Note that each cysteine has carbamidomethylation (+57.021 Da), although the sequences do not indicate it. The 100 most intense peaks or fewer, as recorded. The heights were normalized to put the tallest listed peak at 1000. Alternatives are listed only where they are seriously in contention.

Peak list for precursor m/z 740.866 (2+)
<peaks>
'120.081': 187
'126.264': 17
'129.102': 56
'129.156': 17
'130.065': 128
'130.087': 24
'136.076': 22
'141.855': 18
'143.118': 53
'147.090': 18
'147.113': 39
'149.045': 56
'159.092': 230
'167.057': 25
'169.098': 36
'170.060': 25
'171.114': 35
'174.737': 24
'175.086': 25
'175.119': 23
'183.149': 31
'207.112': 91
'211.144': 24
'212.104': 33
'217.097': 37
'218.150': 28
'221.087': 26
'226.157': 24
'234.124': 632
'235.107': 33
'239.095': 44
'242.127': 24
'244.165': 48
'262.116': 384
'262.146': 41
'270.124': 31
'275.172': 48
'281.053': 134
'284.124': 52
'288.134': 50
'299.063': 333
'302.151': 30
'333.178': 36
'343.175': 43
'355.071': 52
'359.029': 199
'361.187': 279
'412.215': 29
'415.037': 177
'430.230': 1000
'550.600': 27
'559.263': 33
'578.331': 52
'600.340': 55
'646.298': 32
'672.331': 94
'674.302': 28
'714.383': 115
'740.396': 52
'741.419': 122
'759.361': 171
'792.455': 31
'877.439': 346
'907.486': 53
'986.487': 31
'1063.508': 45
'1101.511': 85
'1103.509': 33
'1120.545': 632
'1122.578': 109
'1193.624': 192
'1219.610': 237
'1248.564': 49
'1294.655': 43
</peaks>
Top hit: NFVGWYNGLPADK
Confidence: 0.99
Lower-ranked matches: nothing close
Modified residues: none
Explained intensity: 60%
Cleavages seen: 10 of 12
From protein: NADPH:adrenodoxin oxidoreductase, mitochondrial (LOC113492602, A0A7E5VCB2)
Organism: Trichoplusia ni
Order not fixed by the main ion series: N1-F2, G8-L9
Matched peaks:
| m/z | ion |
|---|---|
| 147.113 | y(1) |
| 333.178 | y(3) |
| 430.230 | y(4) |
| 600.340 | y(6) |
| 714.383 | y(7) |
| 877.439 | y(8) |
| 1063.508 | y(9) |
| 1120.545 | y(10) |
| 262.116 | b(2) |
| 361.187 | b(3) |
| 1219.610 | b(11) |
| 129.102 | y(1)-H2O |
| 130.087 | y(1)-NH3 |
| 412.215 | y(4)-H2O |
| 1103.509 | y(10)-NH3 |
| 343.175 | b(3)-H2O |
| 234.124 | a(2) |
| 143.118 | int. GL-CO |
| 169.098 | int. PA |
| 171.114 | int. GL |
| 183.149 | int. LP-CO |
| 211.144 | int. LP |
| 284.124 | int. PAD |
| 120.081 | imm. F |
| 136.076 | imm. Y |
| 159.092 | imm. W |

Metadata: The study covers Spodoptera frugiperda and Trichoplusia ni. Sample conditions: strain: High Five; material: cells; extract: tryptic peptides, high pH reversed-phase prefractionated; method: MaxQuant Andromeda peak list, HCD FTMS. Digestion: trypsin. Note that fragments of known charge are reported as if singly charged.